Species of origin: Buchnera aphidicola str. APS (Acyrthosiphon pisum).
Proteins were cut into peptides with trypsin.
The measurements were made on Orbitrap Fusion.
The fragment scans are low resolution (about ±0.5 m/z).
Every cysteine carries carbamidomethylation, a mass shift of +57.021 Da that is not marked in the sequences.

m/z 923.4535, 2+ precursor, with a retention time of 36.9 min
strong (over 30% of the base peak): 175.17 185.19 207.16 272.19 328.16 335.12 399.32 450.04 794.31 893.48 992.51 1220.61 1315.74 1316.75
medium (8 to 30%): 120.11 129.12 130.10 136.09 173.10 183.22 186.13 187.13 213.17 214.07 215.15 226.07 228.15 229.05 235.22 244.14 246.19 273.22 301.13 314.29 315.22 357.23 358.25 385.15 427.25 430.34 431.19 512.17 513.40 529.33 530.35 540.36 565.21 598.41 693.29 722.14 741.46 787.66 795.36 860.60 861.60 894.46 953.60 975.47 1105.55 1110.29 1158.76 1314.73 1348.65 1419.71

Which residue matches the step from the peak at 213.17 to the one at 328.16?
The spacing comes out at 114.99. That corresponds to aspartate (D), residue mass 115.03.

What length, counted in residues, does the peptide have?
16 residues in total.

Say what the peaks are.
175.17 = y1, 335.12 = y2, 450.04 = y3, 565.21 = y4, 693.29 = y5, 794.31 = y6, 893.48 = y7, 992.51 = y8, 1105.55 = y9, 1220.61 = y10, 1348.65 = y11, 1419.71 = y12, 213.17 = b2, 328.16 = b3, 427.25 = b4, 741.46 = b7, 953.60 = b9, 975.47 = y8-NH3, 185.19 = a2, 399.32 = a4, 598.41 = a6, 795.36 = y6 isotope, 894.46 = y7 isotope

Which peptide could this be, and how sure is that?
1. LVDVAQDLVVTQDDCR: confident

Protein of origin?
DNA-directed RNA polymerase subunit beta' (rpoC, P57145), residues 800 to 815.